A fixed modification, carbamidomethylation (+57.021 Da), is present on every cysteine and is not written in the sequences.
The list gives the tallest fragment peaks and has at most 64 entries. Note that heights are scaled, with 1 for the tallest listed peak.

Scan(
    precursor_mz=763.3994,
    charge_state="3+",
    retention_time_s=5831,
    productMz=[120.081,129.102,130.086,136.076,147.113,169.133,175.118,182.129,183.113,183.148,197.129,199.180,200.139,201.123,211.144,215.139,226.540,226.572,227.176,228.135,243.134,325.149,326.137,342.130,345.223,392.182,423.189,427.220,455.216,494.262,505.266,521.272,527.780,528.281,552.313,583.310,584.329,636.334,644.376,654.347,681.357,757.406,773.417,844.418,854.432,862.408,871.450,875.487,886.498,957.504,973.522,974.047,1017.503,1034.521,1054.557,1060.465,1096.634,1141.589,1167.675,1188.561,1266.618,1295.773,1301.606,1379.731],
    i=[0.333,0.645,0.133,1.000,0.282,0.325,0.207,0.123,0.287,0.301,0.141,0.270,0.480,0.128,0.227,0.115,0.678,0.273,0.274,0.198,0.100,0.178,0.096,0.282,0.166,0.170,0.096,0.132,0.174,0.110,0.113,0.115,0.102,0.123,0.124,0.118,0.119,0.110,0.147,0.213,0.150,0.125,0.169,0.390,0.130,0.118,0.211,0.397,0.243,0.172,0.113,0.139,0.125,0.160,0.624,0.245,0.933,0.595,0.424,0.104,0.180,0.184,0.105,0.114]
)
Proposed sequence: ASDKELLNYISPLYETLYR - firm, 99%
Elemental formula: C105H162N24O33
Precursor error: +1.2 ppm
Bond coverage: 10 of 18
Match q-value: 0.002
Neutral mass: 2287.176 Da
Peptide ends: one end was not made by the enzyme
Order not shown by the fragments: A1-L7, T16-Y18
Fragment ions:
ion	m/z
imm(Y)	136.076
y8	1054.557
y9	1141.589
y6	844.418
b8	871.450
y1	175.118
y7	957.504
b9	1034.521
y5	681.357
b8-H2O^2	427.220
b8-NH3	854.432
b7	757.406
y4	552.313
y8^2 iso1	528.281
y8^2	527.780

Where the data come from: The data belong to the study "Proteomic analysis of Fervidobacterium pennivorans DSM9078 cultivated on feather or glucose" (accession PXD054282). The analysed material came from Fervidobacterium pennivorans DSM 9078. The protease used was trypsin. The instrument in this experiment was Orbitrap Exploris 480.